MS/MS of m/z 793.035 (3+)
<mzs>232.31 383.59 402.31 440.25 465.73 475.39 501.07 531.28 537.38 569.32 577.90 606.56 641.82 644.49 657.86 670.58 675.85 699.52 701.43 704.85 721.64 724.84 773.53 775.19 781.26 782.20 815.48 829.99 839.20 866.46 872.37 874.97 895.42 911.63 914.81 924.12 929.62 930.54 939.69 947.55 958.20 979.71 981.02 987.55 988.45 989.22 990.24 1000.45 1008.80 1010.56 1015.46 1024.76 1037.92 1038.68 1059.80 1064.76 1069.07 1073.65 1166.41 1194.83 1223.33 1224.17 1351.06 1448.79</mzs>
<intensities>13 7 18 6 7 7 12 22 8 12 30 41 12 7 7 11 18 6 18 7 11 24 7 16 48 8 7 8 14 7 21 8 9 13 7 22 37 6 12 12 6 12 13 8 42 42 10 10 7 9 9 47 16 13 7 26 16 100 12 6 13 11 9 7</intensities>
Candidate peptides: {"LQSGGGS[Phospho]GGLSGGAGPGAGGGGGLEVAGR": "low", "LQS[Phospho]GGGSGGLSGGAGPGAGGGGGLEVAGR": "very low", "LQSGGGSGGLS[Phospho]GGAGPGAGGGGGLEVAGR": "very low"}
Same sequence; the site is what is uncertain.
Observed mass: 2376.083 Da
Interpreted peaks, assuming the first:
y2: 232.31
y4: 402.31
y12++: 501.07
y5: 531.28
y14++: 577.90
y15++: 606.56
y16++: 641.82
y6: 644.49
y17++: 670.58
b18-H3PO4++: 675.85
y7: 701.43
b18++: 724.84
b9: 781.26
b9 M+1: 782.20
y9: 815.48
b22-H2O++: 829.99
b22++: 839.20
a10: 866.46
y10: 872.37
b24-H3PO4++: 874.97
y11-H2O: 911.63
b24++: 924.12
y11: 929.62
y11 M+1: 930.54
y23++ or b25-H3PO4++: 939.69
y25-H3PO4++: 947.55
b25-H2O++: 979.71
y25-H2O++: 987.55
b25++: 988.45
y12: 1000.45
b27-H3PO4++ or y26++: 1024.76
b26++: 1037.92
b27-H2O++: 1064.76
b27++: 1073.65
b14: 1166.41
b15: 1223.33
b15 M+1: 1224.17
b18: 1448.79

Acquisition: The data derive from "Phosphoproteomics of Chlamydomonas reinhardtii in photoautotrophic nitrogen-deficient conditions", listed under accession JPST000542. Sample details: organism: Chlamydomonas reinhardtii; material: cells; genotype: tar1-1 mutant; medium: photoautotrophic, nitrogen-deficient, air with 5% CO2. Proteins were subjected to digestion with trypsin. Acquisition was done on LTQ Orbitrap. Fragment m/z values are accurate only to about 0.5.